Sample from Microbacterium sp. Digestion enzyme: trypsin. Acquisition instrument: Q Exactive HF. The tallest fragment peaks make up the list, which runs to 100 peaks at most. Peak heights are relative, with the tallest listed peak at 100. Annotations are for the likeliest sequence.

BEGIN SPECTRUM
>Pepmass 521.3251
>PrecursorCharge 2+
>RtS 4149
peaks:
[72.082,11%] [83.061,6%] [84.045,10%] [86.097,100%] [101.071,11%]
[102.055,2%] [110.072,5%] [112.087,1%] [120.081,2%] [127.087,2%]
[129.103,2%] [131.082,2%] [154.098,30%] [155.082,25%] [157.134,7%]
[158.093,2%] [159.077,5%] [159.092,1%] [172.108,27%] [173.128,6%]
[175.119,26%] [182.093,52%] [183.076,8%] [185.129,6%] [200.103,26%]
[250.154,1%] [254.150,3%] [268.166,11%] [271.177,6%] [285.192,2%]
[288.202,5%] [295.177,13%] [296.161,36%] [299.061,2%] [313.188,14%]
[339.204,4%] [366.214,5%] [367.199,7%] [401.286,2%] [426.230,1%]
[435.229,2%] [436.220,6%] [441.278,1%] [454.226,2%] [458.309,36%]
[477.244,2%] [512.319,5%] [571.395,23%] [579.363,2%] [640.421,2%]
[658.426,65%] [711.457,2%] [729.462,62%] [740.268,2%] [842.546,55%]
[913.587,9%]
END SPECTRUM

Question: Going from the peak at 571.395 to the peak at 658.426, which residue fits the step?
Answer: Gap of 87.031 observed, consistent with residue mass 87.032 for serine (S).

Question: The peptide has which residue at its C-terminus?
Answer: Arginine (R)

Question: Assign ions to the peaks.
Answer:
immonium Q-NH3: 84.045
immonium L/I: 86.097
a1: 101.071
immonium R-NH3: 112.087
internal-AS-CO: 131.082
internal-AL-CO: 157.134
y1-NH3: 158.093
internal-AS: 159.077
a2: 172.108
y1: 175.119
b2-H2O: 182.093
b2-NH3: 183.076
internal-AL: 185.129
b2: 200.103
y2-NH3: 271.177
a3: 285.192
y2: 288.202
b3-H2O: 295.177
b3-NH3: 296.161
b3: 313.188
b4-H2O: 366.214
b4-NH3: 367.199
y3: 401.286
y4-NH3: 441.278
b5-NH3: 454.226
y4: 458.309
precursor-H2O++: 512.319
y5: 571.395
y6-H2O: 640.421
y6: 658.426
y7-H2O: 711.457
y7: 729.462
y8: 842.546
y9: 913.587

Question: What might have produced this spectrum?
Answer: QALASLGLLR
Est. probability: 0.99

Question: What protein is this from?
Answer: NUDIX hydrolase family protein (NMQ05_15010, A0ACD4B4R2, Microbacterium maritypicum), residues 192 to 201 (shared; other genes: 1).

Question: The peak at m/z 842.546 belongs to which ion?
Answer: Peak at m/z 842.546, assigned y8: the last 8 residues (LASLGLLR), charge 1+.

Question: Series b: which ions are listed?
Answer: b2 and b3.